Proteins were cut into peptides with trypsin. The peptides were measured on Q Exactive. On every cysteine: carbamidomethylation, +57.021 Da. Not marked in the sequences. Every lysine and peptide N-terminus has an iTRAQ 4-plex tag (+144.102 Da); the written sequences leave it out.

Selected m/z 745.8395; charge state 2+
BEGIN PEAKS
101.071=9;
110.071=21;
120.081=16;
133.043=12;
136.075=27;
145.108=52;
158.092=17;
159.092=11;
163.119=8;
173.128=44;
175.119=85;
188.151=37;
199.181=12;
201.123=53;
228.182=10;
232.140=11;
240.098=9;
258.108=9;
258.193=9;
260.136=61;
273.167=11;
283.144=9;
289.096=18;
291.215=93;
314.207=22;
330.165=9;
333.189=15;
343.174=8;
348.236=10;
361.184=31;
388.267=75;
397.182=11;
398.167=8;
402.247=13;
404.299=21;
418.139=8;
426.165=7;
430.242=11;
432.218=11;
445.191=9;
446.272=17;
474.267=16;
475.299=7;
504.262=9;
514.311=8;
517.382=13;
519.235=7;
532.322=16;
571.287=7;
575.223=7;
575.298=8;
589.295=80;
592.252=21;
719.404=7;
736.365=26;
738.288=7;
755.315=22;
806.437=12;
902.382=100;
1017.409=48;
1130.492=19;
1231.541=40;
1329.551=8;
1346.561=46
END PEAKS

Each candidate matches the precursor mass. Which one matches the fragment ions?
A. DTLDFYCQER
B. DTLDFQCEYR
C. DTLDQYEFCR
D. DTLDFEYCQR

Chosen: A (DTLDFYCQER). How many b and y ions match? 13 for A, 11 for B, 9 for C and 11 for D.

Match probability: 99%
What each peak is: immonium Q (101.071); immonium F (120.081); immonium C(cam) (133.043); immonium Y (136.075); cleaved tag (145.108); y1-NH3 (158.092); y1 (175.119); a1 (232.140); QE-H2O internal (240.098); QE internal (258.108); b1 (260.136); CQ internal (289.096); TLD internal (330.165); a2 (333.189); b2-H2O (343.174); b2 (361.184); CQE internal (418.139); DFY internal (426.165); y3 (432.218); a3 (446.272); b3 (474.267); b4-H2O (571.287); y4-NH3 (575.223); b4 (589.295); y4 (592.252); b5 (736.365); y5-NH3 (738.288); y5 (755.315); y6 (902.382); y7 (1017.409); y8 (1130.492); y9 (1231.541)